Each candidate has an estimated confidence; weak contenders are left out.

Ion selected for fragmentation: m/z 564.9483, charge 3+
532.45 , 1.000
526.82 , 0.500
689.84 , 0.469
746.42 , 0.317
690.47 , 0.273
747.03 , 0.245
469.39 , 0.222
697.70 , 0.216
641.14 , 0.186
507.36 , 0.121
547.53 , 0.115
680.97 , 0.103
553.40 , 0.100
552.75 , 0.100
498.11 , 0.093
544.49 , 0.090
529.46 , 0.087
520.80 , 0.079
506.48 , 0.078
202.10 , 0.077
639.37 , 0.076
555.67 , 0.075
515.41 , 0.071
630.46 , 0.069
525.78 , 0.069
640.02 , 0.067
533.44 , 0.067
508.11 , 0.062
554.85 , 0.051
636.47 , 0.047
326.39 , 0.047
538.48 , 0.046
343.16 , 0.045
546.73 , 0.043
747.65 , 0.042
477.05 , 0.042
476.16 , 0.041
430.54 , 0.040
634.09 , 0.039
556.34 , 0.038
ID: SNITERDQIS(ph)PPKK, very strong
Chemical formula: C68H118N21O27P
Theoretical neutral mass: 1691.8244 Da
Explained intensity: 55%
Backbone bonds with an ion: 5 of 13
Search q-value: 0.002
Observed mass: 1691.823 Da
Residues the ladder does not order: S1-N2, E5-I9, P11-K14
Fragment matches: b2 at 202.10 | y6-H3PO4(2+) at 326.39 | y4 at 469.39 | y12(3+) at 498.11 | y9-H3PO4(2+) at 525.78 | b9(2+) at 529.46 | p-H3PO4(3+) at 532.45 | y5-H3PO4 at 538.48 | y5 at 636.47 | y10(2+) at 639.37 | y11-H3PO4(2+) at 641.14 | y11-H2O(2+) at 680.97 | y11(2+) at 689.84 | y12-H3PO4(2+) at 697.70 | y12(2+) at 746.42

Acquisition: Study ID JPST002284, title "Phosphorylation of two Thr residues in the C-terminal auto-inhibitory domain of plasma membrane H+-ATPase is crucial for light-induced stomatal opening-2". Species sampled: Arabidopsis thaliana. Experimental condition: material: guard cell protoplasts; extract: phosphopeptide enrichment (HAMMOC titania). Proteins were proteolysed with trypsin. Measurements were performed with LTQ Orbitrap as the instrument. The fragment scans are low resolution (about ±0.5 m/z).